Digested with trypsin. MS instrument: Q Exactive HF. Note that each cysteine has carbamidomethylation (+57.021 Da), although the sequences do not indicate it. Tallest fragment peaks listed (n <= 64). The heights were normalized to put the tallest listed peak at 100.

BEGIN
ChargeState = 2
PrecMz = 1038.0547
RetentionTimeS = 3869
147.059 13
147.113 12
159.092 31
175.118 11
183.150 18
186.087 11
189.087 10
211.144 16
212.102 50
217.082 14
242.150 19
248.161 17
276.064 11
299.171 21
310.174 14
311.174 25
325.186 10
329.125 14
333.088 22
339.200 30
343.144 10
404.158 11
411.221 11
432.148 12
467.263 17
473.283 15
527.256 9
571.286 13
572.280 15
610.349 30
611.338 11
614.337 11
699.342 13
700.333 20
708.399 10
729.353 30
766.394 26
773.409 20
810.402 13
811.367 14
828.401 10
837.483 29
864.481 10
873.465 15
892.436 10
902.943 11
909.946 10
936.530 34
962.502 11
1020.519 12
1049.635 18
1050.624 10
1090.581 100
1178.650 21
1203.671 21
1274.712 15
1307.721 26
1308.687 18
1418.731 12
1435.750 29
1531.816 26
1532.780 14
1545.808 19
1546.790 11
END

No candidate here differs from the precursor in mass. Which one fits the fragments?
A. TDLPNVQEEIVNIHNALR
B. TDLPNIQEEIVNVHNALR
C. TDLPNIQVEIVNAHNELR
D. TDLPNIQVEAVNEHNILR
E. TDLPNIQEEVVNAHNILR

A

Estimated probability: 0.99
Fragment assignments:
y8 936.530
y5 610.349
y7 837.483
y12 1435.750
y11 1307.721
int(PNV) 311.174
y10 1178.650
int(NAL) 299.171
y9 1049.635
y15 2+ 873.465
y4 473.283
b2 217.082
y12-NH3 1418.731
y1 175.118
int(LPN) 325.186
a2 189.087